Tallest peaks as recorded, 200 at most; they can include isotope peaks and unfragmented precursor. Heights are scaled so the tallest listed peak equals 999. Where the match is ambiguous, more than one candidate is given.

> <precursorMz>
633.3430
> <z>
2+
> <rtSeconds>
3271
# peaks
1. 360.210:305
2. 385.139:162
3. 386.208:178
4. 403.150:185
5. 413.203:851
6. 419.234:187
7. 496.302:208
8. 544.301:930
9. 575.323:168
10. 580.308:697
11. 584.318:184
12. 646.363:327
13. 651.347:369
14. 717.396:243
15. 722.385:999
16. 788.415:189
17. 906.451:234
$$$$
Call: AAPKPDAAPSIDL
Estimated probability: 0.90
Precursor error: +4.1 ppm | Backbone bonds with an ion: 4 of 12 | Protein match: Clathrin coat assembly protein AP180 (Cadr_000009975, A0A5N4DX53) | Location: 363-375 | Observed mass: 1264.671 Da | Order not fixed by the main ion series: A1-D6, P9-S10, I11-L13
What each peak is: 360.21 [y3] | 413.20 [internal-PSID] | 544.30 [y5] | 580.31 [b6] | 651.35 [b7] | 722.39 [b8] | 906.45 [b10]

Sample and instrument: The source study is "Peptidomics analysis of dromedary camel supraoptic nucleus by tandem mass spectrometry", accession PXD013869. The origin of the sample is Camelus dromedarius. Supraoptic nucleus extracted in aqueous 2,5-dihydroxybenzoic acid; extracts pooled by season, fractionated on C18 HPLC (HFBA) every 2 min; selected fractions analysed by nano-LC (PepMap C18, formic acid/acetonitrile) MS/MS on Bruker Impact HD with CaptiveSpray. The sample: run type: fraction series; material: supraoptic nucleus; setting: winter; extract: aqueous 2,5-dihydroxybenzoic acid extract, C18 HPLC fraction. Enzyme: none (no digestion step). Note that the instrument was impact HD.